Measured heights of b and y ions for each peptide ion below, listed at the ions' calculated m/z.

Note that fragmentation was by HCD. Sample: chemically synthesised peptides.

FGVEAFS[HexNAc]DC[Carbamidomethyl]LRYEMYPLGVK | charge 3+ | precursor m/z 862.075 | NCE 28
(147.113 5) = y1
(205.097 41) = b2
(303.203 29) = y3
(304.166 24) = b3
(433.208 22) = b4
(504.245 10) = b5
(513.340 100) = y5
(651.314 8) = b6
(676.403 11) = y6
(764.886 11) = y12^2+
(807.443 12) = y7
(1040.990 38) = y15^2+
(1076.508 25) = y16^2+
(1141.029 24) = y17^2+

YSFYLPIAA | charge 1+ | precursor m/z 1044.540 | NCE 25
(274.176 1) = y3
(371.229 100) = y4
(398.171 18) = b3
(484.313 13) = y5
(561.234 17) = b4
(647.376 2) = y6
(674.318 18) = b5
(771.371 9) = b6
(884.455 6) = b7
(955.492 8) = b8

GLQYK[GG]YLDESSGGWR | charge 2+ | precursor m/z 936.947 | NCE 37
(171.113 18) = b2
(175.119 20) = y1
(299.171 25) = b3
(361.198 4) = y2
(462.235 3) = b4
(475.241 7) = y4
(562.273 11) = y5
(649.305 29) = y6
(778.348 56) = y7
(893.375 45) = y8
(1006.459 61) = y9
(1169.522 100) = y10
(1411.660 28) = y11
(1574.723 13) = y12

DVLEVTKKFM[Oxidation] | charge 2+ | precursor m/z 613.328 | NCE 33
(166.053 16) = y1
(215.103 100) = b2
(313.122 16) = y2
(328.187 41) = b3
(385.217 16) = y6^2+
(441.217 40) = y3
(449.739 22) = y7^2+
(457.229 33) = b4
(506.281 88) = y8^2+
(530.805 3) = b9^2+
(555.815 10) = y9^2+
(556.298 8) = b5
(569.312 26) = y4
(657.345 4) = b6
(670.359 74) = y5
(769.428 74) = y6
(898.470 63) = y7
(913.535 5) = b8
(1011.554 32) = y8
(1060.604 7) = b9

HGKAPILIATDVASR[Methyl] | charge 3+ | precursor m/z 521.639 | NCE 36
(189.135 13) = y1
(195.088 6) = b2
(246.140 11) = b5^2+
(276.167 5) = y2
(302.682 25) = b6^2+
(323.183 6) = b3
(347.204 18) = y3
(359.224 23) = b7^2+
(394.220 14) = b4
(415.766 4) = b8^2+
(446.272 50) = y4
(491.272 1) = b5
(559.322 1) = b11^2+
(561.299 35) = y5
(604.357 14) = b6
(662.347 69) = y6
(717.441 23) = b7
(733.384 100) = y7
(830.525 3) = b8
(846.468 41) = y8
(959.552 10) = y9

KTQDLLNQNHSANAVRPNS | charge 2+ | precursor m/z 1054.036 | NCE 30
(230.150 3) = b2
(317.146 19) = y3
(358.208 9) = b3
(473.235 100) = b4
(572.315 20) = y5
(586.320 26) = b5
(643.352 26) = y6
(699.404 40) = b6
(704.837 6) = y13^2+
(757.395 28) = y7
(761.379 6) = y14^2+
(813.446 19) = b7
(817.922 24) = y15^2+
(828.432 34) = y8
(875.435 13) = y16^2+
(895.966 68) = b16^2+
(915.464 71) = y9
(939.464 21) = y17^2+
(941.505 15) = b8
(944.493 3) = b17^2+
(989.988 45) = y18^2+
(1001.514 22) = b18^2+
(1052.523 49) = y10
(1166.566 39) = y11
(1192.607 16) = b10
(1279.639 6) = b11
(1294.625 20) = y12
(1350.676 4) = b12
(1408.668 26) = y13
(1521.752 5) = y14

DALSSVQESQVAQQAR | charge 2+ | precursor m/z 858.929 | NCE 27
(175.119 14) = y1
(187.071 16) = b2
(246.156 18) = y2
(300.155 34) = b3
(374.215 25) = y3
(387.187 20) = b4
(474.219 6) = b5
(502.273 32) = y4
(572.789 5) = y10^2+
(573.310 72) = y5
(622.323 2) = y11^2+
(672.379 30) = y6
(701.346 7) = b7
(709.355 3) = y13^2+
(765.897 4) = y14^2+
(800.437 20) = y7
(830.389 11) = b8
(887.469 56) = y8
(917.421 4) = b9
(1016.512 51) = y9
(1045.480 3) = b10
(1144.571 100) = y10
(1215.585 2) = b12
(1243.639 22) = y11
(1330.671 24) = y12
(1417.703 18) = y13

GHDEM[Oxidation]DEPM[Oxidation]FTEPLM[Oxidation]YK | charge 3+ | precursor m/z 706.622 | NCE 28
(147.113 4) = y1
(195.088 11) = b2
(310.115 5) = b3
(310.176 15) = y2
(334.178 16) = y5^2+
(415.635 16) = b7^2+
(439.157 6) = b4
(457.212 6) = y3
(464.161 24) = b8^2+
(537.679 20) = b9^2+
(586.193 15) = b5
(644.801 56) = y10^2+
(661.737 7) = b11^2+
(667.348 87) = y5
(701.220 26) = b6
(796.391 29) = y6
(830.262 100) = b7
(897.439 44) = y7
(1044.507 31) = y8
(1074.350 23) = b9
(1288.595 5) = y10

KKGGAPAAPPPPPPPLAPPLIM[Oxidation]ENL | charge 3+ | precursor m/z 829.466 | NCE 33
(129.102 12) = b2^2+
(132.102 13) = y1
(186.124 2) = b4^2+
(246.145 26) = y2
(257.197 4) = b2
(341.206 3) = b8^2+
(375.187 11) = y3
(389.732 31) = b9^2+
(438.259 61) = b10^2+
(442.277 11) = b5
(486.785 70) = b11^2+
(522.223 13) = y4
(535.311 55) = b12^2+
(539.330 7) = b6
(583.838 34) = b13^2+
(610.367 6) = b7
(632.364 23) = b14^2+
(635.307 2) = y5
(680.890 6) = b15^2+
(681.404 78) = b8
(737.432 15) = b16^2+
(748.391 7) = y6
(772.951 100) = b17^2+
(778.457 21) = b9
(821.477 13) = b18^2+
(870.004 5) = b19^2+
(875.510 17) = b10
(926.546 32) = b20^2+
(942.496 16) = y8
(972.562 15) = b11
(983.088 11) = b21^2+
(1013.534 1) = y9
(1056.606 3) = b22^2+
(1069.615 11) = b12
(1126.618 2) = y10
(1166.668 3) = b13
(1223.670 2) = y11
(1320.723 1) = y12

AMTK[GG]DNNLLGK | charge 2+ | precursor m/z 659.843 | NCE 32
(147.113 21) = y1
(203.085 28) = b2
(204.134 100) = y2
(304.133 7) = b3
(317.218 49) = y3
(430.302 13) = y4
(508.280 18) = y8^2+
(544.345 7) = y5
(558.804 41) = y9^2+
(624.324 11) = y10^2+
(658.388 20) = y6
(773.415 65) = y7
(889.383 8) = b7
(1015.553 32) = y8
(1115.551 5) = b9
(1116.601 54) = y9

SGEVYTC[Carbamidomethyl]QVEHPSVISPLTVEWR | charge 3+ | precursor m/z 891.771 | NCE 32
(145.061 28) = b2
(175.119 15) = y1
(274.103 100) = b3
(361.198 20) = y2
(373.172 19) = b4
(450.751 5) = y7^2+
(589.309 5) = y4
(600.343 22) = y10^2+
(690.357 9) = y5
(760.915 6) = y13^2+
(803.441 4) = y6
(825.436 3) = y14^2+
(900.494 26) = y7
(987.526 28) = y8
(1019.015 10) = y17^2+
(1069.539 28) = y18^2+
(1100.610 21) = y9
(1151.070 32) = y19^2+
(1199.678 5) = y10
(1200.604 11) = y20^2+
(1286.710 8) = y11
(1383.763 79) = y12
(1520.822 9) = y13
(1649.865 8) = y14

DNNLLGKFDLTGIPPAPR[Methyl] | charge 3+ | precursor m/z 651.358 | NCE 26
(227.642 3) = y4^2+
(230.077 3) = b2
(276.169 57) = y5^2+
(344.120 4) = b3
(454.277 11) = y4
(457.204 5) = b4
(509.254 1) = b9^2+
(551.330 100) = y5
(565.796 1) = b10^2+
(570.288 3) = b5
(616.320 2) = b11^2+
(627.310 3) = b6
(644.830 6) = b12^2+
(664.414 2) = y6
(691.893 2) = y13^2+
(701.372 3) = b13^2+
(721.436 7) = y7
(748.435 3) = y14^2+
(804.977 1) = y15^2+
(822.483 3) = y8
(861.999 1) = y16^2+
(1017.500 4) = b9
(1130.584 2) = b10
(1288.653 15) = b12
(1401.737 5) = b13

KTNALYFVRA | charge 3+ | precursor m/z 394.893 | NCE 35
(230.150 3) = b2
(246.156 12) = y2
(246.650 4) = y4^2+
(344.193 12) = b3
(345.224 53) = y3
(415.230 44) = b4
(492.293 100) = y4
(528.314 20) = b5
(655.356 63) = y5
(691.377 2) = b6
(768.440 2) = y6